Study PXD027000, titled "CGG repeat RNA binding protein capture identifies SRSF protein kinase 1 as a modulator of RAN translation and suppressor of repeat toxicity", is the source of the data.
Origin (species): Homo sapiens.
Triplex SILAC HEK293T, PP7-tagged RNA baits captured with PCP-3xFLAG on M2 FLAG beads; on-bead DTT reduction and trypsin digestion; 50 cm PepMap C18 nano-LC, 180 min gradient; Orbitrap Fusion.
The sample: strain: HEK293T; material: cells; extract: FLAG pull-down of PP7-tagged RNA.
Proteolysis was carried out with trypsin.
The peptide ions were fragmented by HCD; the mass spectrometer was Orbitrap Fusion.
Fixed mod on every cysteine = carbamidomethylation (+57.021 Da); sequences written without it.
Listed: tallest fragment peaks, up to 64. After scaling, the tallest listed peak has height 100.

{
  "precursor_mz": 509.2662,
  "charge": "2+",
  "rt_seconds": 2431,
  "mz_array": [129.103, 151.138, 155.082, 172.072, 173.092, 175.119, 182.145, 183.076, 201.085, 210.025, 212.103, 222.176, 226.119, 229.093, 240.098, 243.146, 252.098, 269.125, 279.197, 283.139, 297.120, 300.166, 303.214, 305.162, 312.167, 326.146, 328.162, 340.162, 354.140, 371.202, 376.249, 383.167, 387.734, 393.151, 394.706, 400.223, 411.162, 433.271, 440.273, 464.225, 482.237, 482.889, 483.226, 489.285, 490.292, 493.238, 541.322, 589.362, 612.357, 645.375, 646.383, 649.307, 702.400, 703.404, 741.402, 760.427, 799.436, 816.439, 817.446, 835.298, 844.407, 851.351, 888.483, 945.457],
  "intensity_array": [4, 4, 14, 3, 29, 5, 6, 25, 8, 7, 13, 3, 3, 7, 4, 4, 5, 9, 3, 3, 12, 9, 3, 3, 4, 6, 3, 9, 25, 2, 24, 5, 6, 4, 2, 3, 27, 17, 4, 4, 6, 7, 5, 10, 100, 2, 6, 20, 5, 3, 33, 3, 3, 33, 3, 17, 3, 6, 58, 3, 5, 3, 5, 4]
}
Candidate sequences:
#1 EAGGGGVGGPGAK(+4) (99%)
PTMs: a SILAC label on K13
Molecular formula: C41H64[2H]4N14O16
Precursor mass error: -1.0 ppm
Intensity explained: 74%
Bonds covered: 12 of 12
Taxon: Homo sapiens
Stretches of unproven order: none
Matched peaks: 151.14 = y1+, 222.18 = y2+, 279.20 = y3+, 376.25 = y4+, 433.27 = y5+, 490.29 = y6+, 589.36 = y7+, 646.38 = y8+, 703.40 = y9+, 760.43 = y10+, 817.45 = y11+, 888.48 = y12+, 201.09 = b2+, 183.08 = b2-H2O+, 240.10 = b3-H2O+, 297.12 = b4-H2O+, 354.14 = b5-H2O+, 411.16 = b6-H2O+, 173.09 = a2+, 155.08 = int GP, 172.07 = int GGG, 212.10 = int GGP, 226.12 = int PGA, 229.09 = int GGGG, 269.13 = int GGPG, 283.14 = int GPGA